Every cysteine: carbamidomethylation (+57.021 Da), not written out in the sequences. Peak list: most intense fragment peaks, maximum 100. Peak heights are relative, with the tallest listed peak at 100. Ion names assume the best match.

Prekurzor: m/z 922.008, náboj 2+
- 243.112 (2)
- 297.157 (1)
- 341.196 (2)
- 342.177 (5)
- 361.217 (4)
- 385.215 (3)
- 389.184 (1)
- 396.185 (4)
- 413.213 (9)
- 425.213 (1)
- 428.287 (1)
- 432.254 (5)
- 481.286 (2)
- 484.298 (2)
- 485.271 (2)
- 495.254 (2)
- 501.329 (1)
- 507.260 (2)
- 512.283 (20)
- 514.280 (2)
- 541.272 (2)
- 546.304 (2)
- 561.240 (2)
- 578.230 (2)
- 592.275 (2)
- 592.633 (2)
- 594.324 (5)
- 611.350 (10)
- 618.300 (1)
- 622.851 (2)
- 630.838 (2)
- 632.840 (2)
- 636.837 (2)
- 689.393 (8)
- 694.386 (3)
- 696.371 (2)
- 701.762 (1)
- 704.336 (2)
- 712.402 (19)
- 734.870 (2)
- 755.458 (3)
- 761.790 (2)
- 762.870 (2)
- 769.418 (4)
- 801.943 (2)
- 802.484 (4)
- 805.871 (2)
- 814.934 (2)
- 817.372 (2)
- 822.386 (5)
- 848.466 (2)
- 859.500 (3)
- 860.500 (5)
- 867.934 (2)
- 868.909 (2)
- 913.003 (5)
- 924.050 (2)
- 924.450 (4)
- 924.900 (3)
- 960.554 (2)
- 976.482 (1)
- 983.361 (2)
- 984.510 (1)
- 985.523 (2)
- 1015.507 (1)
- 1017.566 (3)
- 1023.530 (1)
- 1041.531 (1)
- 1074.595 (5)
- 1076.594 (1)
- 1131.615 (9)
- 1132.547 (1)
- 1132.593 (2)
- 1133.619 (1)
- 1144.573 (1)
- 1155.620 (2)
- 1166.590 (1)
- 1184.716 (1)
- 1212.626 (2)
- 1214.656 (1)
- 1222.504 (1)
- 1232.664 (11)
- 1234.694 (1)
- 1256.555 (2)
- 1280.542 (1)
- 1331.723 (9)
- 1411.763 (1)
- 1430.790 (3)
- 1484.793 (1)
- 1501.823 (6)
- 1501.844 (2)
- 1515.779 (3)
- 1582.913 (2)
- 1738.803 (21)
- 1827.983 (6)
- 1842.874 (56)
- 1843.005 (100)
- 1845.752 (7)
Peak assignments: y3 at 361.217; y4 at 432.254; y6 at 689.393; y7 at 802.484; y8 at 859.500; y9 at 960.554; y10 at 1017.566; y11 at 1074.595; y12 at 1131.615; y13 at 1232.664; y14 at 1331.723; y15 at 1430.790; y16 at 1501.823; b2 at 243.112; b3 at 342.177; b4 at 413.213; b5 at 512.283; b6 at 611.350; b7 at 712.402; b8 at 769.418; b11 at 984.510; b12 at 1041.531; b15 at 1411.763; y13-H2O at 1214.656; y16-NH3 at 1484.793; y17-H2O at 1582.913; b4-NH3 at 396.185; b5-NH3 at 495.254; b6-NH3 at 594.324; b7-H2O at 694.386; b12-H2O at 1023.530; p-H2O²⁺ at 913.003; p at 1843.005
First choice: NQVAVVTGGGTGIGK(+72.02)AVSR
Confidence in the match: 0.85
Alternative assignments: anything else, probability 0.15
Calculated mass: 1841.9959 Da; Bond coverage: 14 of 18; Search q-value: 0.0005; From protein: Peroxisomal trans-2-enoyl-CoA reductase (Pecr, Q99MZ7); Taxon: Mus musculus; Measured neutral mass: 1842.001 Da

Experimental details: The sample was taken from Mus musculus. The sample: material: kidney. The proteins were cleaved with trypsin. Acquisition was done on timsTOF Pro. Fragment m/z values are singly charged equivalents where a charge could be assigned, and as recorded otherwise.